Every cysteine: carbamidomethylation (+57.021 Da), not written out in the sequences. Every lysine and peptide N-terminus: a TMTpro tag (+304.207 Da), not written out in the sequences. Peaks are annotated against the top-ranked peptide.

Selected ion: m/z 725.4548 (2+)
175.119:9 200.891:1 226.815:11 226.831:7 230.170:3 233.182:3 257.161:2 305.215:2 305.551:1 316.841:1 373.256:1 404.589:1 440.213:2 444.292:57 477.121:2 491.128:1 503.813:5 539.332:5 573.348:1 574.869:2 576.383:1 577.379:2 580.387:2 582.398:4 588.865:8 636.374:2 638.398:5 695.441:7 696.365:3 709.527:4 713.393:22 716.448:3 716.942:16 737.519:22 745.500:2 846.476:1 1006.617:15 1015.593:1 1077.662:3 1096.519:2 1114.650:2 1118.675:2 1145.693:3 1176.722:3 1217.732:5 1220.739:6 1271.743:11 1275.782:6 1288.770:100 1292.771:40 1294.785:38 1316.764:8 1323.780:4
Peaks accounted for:
y1 +R	175.119
y3 +VV	373.256
y4 +A	444.292
y7 +PGD	713.393
b1 +K	737.519
b4 +PGD	1006.617
b4 2+	503.813
b5 +A	1077.662
b5 2+	539.332
b6 +V	1176.722
b6 2+	588.865
b7 +V	1275.782
b7 2+	638.398
y2-NH3	257.161
y7-NH3	696.365
a1	709.527
parent-H2O 2+	716.448
parent-NH3 2+	716.942
internal PGDAV	440.213
whole tag	305.215
Match: KPGDAVVR
Confidence in the match: 98%
Modifications: only the fixed ones
Formula: C52[13C]14H114N14[15N]4O17
Monoisotopic mass: 1448.8960 Da
Precursor error: -0.7 ppm
Bond coverage: 5 of 7
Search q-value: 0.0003
Precursor neutral mass: 1448.895 Da
Order not fixed by the main ion series: P2-D4

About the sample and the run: Digestion was done with trypsin. Data acquired on Orbitrap Fusion Lumos.